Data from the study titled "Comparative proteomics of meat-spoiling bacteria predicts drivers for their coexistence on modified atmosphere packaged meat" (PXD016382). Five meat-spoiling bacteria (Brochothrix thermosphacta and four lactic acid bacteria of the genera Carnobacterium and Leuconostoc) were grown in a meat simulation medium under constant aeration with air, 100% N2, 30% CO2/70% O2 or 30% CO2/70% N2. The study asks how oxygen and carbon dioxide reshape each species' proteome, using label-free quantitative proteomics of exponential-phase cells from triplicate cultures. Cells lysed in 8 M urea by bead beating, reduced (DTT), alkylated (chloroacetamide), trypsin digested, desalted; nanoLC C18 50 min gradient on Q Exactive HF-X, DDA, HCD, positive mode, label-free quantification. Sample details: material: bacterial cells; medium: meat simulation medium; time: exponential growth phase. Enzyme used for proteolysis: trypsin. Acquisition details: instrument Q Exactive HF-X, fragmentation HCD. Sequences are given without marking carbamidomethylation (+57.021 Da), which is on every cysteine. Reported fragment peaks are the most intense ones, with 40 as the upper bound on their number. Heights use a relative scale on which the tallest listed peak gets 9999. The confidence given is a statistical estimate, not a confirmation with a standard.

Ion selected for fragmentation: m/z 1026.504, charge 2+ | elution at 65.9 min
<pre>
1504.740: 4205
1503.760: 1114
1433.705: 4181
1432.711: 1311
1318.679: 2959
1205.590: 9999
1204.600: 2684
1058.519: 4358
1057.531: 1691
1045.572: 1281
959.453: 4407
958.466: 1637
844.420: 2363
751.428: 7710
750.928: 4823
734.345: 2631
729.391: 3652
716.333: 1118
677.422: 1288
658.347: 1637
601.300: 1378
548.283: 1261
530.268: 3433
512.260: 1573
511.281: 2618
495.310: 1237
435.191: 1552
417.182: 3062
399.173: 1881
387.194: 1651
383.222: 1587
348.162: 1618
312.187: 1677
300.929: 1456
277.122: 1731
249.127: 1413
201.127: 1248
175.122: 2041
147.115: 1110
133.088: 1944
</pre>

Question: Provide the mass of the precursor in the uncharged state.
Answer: Using (m/z − 1.00728) × 2, the mass is 2050.993 Da.

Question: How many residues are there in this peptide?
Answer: Length: 19 residues.

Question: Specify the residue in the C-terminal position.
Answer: R, that is, arginine.

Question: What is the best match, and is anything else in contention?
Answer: EFASLADIFVN[Deamidated]DAFGAAHR
Confidence: 98%

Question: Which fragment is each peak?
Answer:
- 1205.590: y11
- 959.453: y9
- 1058.519: y10
- 1504.740: y14
- 1433.705: y13
- 729.391: y7
- 530.268: b5-18
- 417.182: b4-18
- 1318.679: y12
- 734.345: b7
- 511.281: y5
- 844.420: y8
- 175.122: y1
- 277.122: b2
- 387.194: internal SLAD
- 658.347: y6
- 348.162: b3
- 383.222: y3
- 435.191: b4
- 249.127: a2
- 548.283: b5
- 201.127: internal SL
- 716.333: b7-18